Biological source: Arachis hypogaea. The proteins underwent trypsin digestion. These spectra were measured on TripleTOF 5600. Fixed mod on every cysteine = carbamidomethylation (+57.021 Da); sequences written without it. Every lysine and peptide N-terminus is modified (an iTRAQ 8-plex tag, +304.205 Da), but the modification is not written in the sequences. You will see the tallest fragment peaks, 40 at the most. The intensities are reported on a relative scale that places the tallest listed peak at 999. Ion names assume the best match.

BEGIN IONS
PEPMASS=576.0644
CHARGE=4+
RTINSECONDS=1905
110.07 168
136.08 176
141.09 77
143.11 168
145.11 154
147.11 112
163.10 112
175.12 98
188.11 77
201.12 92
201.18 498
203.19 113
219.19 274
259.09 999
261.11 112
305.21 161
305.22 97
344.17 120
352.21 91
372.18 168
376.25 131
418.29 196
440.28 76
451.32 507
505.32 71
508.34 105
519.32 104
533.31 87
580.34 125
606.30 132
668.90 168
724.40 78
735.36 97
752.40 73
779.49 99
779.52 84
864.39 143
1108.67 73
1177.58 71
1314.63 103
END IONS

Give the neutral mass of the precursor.
The m/z less the proton mass (1.00728), all multiplied by 4, is 2300.228 Da.

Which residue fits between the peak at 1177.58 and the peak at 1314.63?
The separation is 137.05, consistent with histidine (H) at residue mass 137.06.

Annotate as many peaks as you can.
110.07 -> imm(H); 376.25 -> b1; 451.32 -> y1; 606.30 -> b3; 735.36 -> b4; 864.39 -> b5; 1177.58 -> b8; 1314.63 -> b9

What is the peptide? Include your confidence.
ADDEEVTIHIPNLVK
Probability correct: 99%

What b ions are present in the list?
b1, b3, b4, b5, b8 and b9.

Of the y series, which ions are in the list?
y1.

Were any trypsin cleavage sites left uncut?
None present.

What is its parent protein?
Alpha/beta hydrolase fold-3 domain-containing protein (Ahy_A05g025007, A0A445D7E7), residues 12 to 26.